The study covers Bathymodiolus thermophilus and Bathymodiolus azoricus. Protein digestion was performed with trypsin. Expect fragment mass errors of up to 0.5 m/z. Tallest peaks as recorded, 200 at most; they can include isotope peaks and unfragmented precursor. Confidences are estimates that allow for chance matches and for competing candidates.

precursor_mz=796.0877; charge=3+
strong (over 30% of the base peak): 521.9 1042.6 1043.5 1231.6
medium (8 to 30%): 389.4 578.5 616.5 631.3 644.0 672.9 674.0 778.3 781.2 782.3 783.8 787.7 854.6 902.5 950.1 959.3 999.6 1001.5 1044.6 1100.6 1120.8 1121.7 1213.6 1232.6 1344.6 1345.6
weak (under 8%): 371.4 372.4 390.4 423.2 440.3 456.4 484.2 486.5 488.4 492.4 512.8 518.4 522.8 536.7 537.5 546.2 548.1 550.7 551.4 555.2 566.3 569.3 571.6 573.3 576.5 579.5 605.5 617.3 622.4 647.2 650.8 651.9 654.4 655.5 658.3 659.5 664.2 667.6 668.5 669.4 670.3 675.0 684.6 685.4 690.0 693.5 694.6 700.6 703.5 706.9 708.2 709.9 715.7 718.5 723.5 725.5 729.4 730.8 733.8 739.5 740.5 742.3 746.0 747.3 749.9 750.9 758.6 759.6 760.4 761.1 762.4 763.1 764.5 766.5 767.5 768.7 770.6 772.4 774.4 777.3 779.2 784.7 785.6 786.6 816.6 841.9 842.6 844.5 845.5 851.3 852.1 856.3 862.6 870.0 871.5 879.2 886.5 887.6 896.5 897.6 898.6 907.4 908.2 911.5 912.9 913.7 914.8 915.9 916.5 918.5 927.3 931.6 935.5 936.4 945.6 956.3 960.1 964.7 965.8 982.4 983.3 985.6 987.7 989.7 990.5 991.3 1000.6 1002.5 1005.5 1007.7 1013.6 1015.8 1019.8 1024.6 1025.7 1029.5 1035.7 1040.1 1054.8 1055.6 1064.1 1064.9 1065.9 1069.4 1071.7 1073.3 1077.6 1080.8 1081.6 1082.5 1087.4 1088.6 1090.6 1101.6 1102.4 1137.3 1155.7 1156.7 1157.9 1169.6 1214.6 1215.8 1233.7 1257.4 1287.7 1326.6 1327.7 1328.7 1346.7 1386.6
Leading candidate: ENLTDLLSDVMIPTEQVVELK
Assignment confidence: near certain
Other candidates: n/a
Modifications: none
Monoisotopic mass: 2385.2349 Da
Mass error: +2.7 ppm
Cleavages seen: 10 of 20
Order not fixed by the main ion series: E1-D5, L6-S8, E15-V17, E19-K21
Peak labels:
389.4	y3
390.4	y3 M+1
488.4	y4
521.9	y9++
573.3	b5
578.5	y10++
616.5	b11++
644.0	y11++
672.9	b12++
844.5	y7
886.5	b8
945.6	y8
950.1	b17++
999.6	b18++
1001.5	b9
1002.5	b9 M+1
1042.6	y9
1043.5	y9 M+1
1100.6	b10
1101.6	b10 M+1
1120.8	b20++ or y20-NH3++
1155.7	y10
1156.7	y10 M+1
1213.6	b11-H2O
1231.6	b11
1232.6	b11 M+1
1344.6	b12
1345.6	b12 M+1